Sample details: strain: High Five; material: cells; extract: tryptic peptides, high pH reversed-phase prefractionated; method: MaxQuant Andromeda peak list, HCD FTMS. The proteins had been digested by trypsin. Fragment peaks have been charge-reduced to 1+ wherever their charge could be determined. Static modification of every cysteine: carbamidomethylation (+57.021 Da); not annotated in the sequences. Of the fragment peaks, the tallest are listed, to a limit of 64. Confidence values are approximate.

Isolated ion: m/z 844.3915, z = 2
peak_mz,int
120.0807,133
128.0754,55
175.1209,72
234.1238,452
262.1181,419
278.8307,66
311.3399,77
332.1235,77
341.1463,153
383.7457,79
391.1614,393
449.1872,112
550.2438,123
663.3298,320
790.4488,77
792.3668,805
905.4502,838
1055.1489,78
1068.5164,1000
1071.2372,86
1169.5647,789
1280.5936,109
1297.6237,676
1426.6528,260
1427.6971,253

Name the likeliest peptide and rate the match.
NFEQTYIELTNCR (prob. 0.99)

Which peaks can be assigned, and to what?
y_8: 1068.5164
y_7: 905.4502
y_6: 792.3668
y_9: 1169.5647
y_10: 1297.6237
a_2: 234.1238
b_2: 262.1181
b_3: 391.1614
y_5: 663.3298
y_11: 1426.6528
imm(F): 120.0807
y_4: 550.2438
y_3: 449.1872
y_10-NH3: 1280.5936
y_1: 175.1209

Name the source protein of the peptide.
Transcription factor kayak isoform X1 (LOC118275925, A0A9R0DE75, Spodoptera frugiperda), residues 70 to 82 (not unique: other genes encoding it, 1).